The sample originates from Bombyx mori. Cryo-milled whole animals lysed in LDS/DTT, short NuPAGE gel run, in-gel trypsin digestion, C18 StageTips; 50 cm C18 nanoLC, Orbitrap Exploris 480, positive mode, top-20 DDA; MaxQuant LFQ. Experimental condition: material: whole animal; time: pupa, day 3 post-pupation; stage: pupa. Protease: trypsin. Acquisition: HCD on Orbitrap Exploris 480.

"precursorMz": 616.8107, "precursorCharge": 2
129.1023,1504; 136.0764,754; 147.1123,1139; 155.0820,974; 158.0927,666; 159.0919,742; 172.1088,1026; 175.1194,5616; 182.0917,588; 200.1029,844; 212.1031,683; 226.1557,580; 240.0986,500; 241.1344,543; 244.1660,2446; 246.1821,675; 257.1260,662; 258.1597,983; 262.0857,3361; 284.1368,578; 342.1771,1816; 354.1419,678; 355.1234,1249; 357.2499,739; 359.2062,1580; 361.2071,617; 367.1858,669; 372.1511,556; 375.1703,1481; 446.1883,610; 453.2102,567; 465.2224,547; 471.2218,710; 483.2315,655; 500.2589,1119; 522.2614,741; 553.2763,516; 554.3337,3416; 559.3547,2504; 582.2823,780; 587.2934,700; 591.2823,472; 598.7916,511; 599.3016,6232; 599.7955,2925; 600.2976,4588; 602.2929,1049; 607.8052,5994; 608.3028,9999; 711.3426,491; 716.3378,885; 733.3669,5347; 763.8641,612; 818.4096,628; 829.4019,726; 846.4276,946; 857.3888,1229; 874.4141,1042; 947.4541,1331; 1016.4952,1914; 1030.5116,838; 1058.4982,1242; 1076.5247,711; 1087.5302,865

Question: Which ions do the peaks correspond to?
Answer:
mz,ion
175.1194,y1
359.2062,y3
522.2614,y4
733.3669,y6
367.1858,y6^2
200.1029,b2
257.1260,b3
500.2589,b5
711.3426,b7
874.4141,b8
1058.4982,b10
158.0927,y1-NH3
342.1771,y3-NH3
716.3378,y6-NH3
1016.4952,y9-NH3
1087.5302,y10-NH3
182.0917,b2-H2O
240.0986,b3-NH3
483.2315,b5-NH3
857.3888,b8-NH3
172.1088,a2
846.4276,a8
1030.5116,a10
607.8052,p-H2O^2
608.3028,p-NH3^2
212.1031,int PN
136.0764,immonium Y

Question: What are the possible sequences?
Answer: QAGSRPNYPSR
ID confidence: 99%